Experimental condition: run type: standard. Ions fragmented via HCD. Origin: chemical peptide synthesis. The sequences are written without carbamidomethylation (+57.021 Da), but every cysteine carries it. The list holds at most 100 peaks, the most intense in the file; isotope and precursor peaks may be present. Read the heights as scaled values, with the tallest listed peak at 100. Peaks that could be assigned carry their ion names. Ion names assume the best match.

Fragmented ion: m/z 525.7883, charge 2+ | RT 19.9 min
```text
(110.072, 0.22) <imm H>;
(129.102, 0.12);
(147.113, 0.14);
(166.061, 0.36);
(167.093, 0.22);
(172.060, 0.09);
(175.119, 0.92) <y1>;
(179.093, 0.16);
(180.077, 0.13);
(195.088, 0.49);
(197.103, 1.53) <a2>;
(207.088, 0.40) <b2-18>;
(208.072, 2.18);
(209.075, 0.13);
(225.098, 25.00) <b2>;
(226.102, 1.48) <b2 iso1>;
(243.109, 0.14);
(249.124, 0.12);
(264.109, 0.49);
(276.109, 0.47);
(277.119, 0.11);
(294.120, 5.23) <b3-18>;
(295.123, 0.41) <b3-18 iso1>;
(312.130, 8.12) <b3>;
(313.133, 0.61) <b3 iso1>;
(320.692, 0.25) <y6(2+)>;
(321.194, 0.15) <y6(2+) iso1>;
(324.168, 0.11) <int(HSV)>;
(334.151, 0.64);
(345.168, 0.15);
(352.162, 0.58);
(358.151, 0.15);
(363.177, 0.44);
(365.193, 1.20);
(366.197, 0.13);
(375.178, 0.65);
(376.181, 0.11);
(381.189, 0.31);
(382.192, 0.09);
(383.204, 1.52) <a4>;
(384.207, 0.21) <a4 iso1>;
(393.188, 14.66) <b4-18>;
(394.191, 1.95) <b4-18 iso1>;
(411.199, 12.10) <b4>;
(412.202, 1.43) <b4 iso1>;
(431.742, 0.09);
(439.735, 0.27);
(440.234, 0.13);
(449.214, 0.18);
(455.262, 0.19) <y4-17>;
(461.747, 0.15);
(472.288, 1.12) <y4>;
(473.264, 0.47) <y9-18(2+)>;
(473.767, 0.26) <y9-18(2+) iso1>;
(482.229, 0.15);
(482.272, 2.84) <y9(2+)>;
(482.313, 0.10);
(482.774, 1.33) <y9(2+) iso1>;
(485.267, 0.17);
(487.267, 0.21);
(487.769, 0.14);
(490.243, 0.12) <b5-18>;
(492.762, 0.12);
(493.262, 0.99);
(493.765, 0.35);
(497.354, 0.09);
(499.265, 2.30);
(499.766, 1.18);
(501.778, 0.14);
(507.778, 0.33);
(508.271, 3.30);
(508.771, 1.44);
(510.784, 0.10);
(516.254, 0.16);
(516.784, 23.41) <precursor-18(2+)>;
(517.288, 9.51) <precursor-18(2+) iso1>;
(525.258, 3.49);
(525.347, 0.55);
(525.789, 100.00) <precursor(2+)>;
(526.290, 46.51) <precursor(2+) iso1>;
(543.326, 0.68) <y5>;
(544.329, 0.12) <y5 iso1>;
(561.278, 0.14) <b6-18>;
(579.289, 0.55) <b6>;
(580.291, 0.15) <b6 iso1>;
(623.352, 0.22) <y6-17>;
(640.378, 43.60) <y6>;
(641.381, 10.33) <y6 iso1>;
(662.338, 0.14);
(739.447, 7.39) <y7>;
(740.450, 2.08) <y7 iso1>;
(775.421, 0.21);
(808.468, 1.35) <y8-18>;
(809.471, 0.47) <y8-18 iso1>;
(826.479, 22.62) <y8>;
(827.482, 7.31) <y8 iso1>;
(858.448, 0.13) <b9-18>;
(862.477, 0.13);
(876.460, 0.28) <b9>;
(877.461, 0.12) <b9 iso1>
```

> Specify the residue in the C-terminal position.
Arginine, R.

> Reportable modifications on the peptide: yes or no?
Nope.

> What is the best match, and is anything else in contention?
* SHSVPAPSIR, probability 99%

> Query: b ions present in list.
b2, b3, b4, b6 and b9.

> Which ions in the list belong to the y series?
y1, y4, y5, y6, y7, y8 and y9.